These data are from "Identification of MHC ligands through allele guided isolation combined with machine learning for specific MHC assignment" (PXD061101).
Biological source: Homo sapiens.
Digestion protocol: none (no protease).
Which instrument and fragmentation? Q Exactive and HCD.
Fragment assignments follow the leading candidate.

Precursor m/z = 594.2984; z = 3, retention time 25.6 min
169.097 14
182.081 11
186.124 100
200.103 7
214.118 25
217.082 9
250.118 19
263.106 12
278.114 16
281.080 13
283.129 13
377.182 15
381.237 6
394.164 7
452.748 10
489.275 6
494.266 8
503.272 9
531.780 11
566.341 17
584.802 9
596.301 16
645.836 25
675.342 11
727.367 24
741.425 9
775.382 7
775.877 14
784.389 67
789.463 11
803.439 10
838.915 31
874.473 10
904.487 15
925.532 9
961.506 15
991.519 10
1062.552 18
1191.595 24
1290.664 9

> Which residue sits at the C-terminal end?
D, that is, aspartate.

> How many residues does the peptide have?
Length: 16 residues.

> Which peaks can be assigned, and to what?
675.342 (y6), 803.439 (y7), 874.473 (y8), 961.506 (y9), 1062.552 (y10), 531.780 (y10++), 1191.595 (y11), 596.301 (y11++), 1290.664 (y12), 645.836 (y12++), 727.367 (y13++), 784.389 (y14++), 214.118 (b2), 775.382 (y14-H2O++), 775.877 (y14-NH3++), 186.124 (a2), 250.118 (NY-CO internal), 278.114 (NY internal), 377.182 (VNY internal)

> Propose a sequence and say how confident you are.
1. NVNYVETSAKTRANVD 0.99

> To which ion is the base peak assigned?
The peak at m/z 186.124 is a2: the first 2 residues (NV), charge 1+, minus CO.

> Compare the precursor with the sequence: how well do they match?
Error -1.0 ppm vs. calculated m/z 594.2990.

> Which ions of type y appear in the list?
y6, y7, y8, y9, y10, y11, y12, y13 and y14.

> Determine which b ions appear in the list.
b2.